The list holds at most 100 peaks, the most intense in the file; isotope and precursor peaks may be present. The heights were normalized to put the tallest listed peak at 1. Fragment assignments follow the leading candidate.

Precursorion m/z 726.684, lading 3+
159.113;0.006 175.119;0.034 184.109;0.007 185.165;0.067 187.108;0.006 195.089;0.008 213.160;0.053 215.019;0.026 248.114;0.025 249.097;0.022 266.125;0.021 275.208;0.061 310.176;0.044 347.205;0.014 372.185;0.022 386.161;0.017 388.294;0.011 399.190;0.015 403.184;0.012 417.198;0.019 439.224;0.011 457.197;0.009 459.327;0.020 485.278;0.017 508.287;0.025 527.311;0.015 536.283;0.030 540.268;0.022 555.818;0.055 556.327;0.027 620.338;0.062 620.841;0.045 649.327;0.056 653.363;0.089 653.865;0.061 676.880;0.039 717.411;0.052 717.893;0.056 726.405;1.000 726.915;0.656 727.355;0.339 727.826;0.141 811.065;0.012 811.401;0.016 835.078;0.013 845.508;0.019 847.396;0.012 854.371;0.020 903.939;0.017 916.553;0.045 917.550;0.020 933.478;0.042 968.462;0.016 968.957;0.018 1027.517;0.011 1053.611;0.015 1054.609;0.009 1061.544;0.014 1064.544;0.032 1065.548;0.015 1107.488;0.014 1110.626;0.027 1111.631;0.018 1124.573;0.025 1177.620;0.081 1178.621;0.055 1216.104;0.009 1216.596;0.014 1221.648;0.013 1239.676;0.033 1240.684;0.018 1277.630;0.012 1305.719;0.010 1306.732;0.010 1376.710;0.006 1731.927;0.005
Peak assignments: 649.327 = y(6) | 933.478 = y(9) +GNI | 1061.544 = y(10) +Q | 847.396 = y(16)^2+ | 903.939 = y(17)^2+ +I | 968.462 = y(18)^2+ +E | 372.185 = b(3) +NKE | 485.278 = b(4) +I | 187.108 = y(2)-NH3 | 968.957 = y(18)^2+ isotope
Hits: {"NKEINSDQSTQGNISSDRGK": "90%"}
Modified residues: none; Share of listed intensity explained: 6%; Cleavages seen: 6 of 19; Protein match: Sister chromatid cohesion protein PDS5 homolog A (Pds5a, Q6A026); Position in protein: 1217-1236; Taxon: Mus musculus; Stretches of unproven order: N1-K2, N5-T10, G12-I14, S15-K20
Likely interfering peptide: VLEGHAEKEALKK (2+, m/z 726.41): 213.160 = b(2) | 275.208 = y(2) | 388.294 = y(3) | 536.283 = b(5) | 916.553 = y(8) | 1053.611 = y(9) | 1064.544 = b(10) | 1239.676 = y(11) | 1305.719 = b(12)

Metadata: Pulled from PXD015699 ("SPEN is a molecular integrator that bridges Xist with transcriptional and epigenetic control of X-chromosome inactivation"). organism=Mus musculus. Conditions of this sample: material: nuclear extract; extract: GFP-trap immunoprecipitate. Digestion of the proteins employed trypsin. Fragmentation was carried out by HCD, with Q Exactive HF-X as the instrument.